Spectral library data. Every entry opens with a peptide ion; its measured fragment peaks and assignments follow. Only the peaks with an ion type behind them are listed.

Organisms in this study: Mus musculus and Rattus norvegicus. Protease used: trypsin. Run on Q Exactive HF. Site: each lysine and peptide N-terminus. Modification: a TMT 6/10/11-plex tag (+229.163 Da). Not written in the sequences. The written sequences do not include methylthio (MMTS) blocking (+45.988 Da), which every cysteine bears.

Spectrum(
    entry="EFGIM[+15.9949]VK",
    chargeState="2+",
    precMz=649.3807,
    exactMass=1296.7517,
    msms={
    120.080: (4, "immonium F"),
    230.169: (36, "whole tag"),
    331.216: (10, "a1"),
    359.210: (15, "b1"),
    376.273: (10, "y1"),
    475.341: (6, "y2"),
    478.284: (4, "a2"),
    506.278: (6, "b2"),
    535.305: (1, "a3"),
    558.377: (4, "y3-CH4SO"),
    563.300: (7, "b3"),
    617.380: (100, "p-CH4SO 2+"),
    676.382: (1, "b4"),
    728.484: (2, "y5-CH4SO"),
    759.423: (3, "b5-CH4SO")
}
)
P(correct): 0.99

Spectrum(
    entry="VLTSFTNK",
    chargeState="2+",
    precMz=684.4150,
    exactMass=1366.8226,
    msms={
    120.080: (5, "immonium F"),
    230.169: (100, "whole tag"),
    301.241: (17, "a1"),
    329.236: (20, "b1"),
    376.273: (13, "y1"),
    414.325: (2, "a2"),
    442.320: (11, "b2"),
    490.317: (4, "y2"),
    543.369: (3, "b3"),
    591.361: (2, "y3"),
    630.397: (2, "b4"),
    675.408: (7, "p-H2O 2+"),
    825.464: (5, "y5"),
    926.504: (8, "y6"),
    1039.594: (7, "y7")
}
)
P(correct): 0.99

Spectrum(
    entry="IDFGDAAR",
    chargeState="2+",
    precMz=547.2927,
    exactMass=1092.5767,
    msms={
    112.086: (5, "immonium R-NH3"),
    120.080: (38, "immonium F"),
    158.091: (18, "y1-NH3"),
    175.118: (38, "y1"),
    230.169: (100, "whole tag"),
    244.091: (4, "int GDA"),
    315.256: (4, "a1"),
    317.191: (26, "y3"),
    320.122: (5, "int DFG"),
    343.252: (21, "b1"),
    458.277: (28, "b2"),
    636.307: (14, "y6"),
    777.393: (35, "b5"),
    848.433: (6, "b6")
}
)
P(correct): 0.95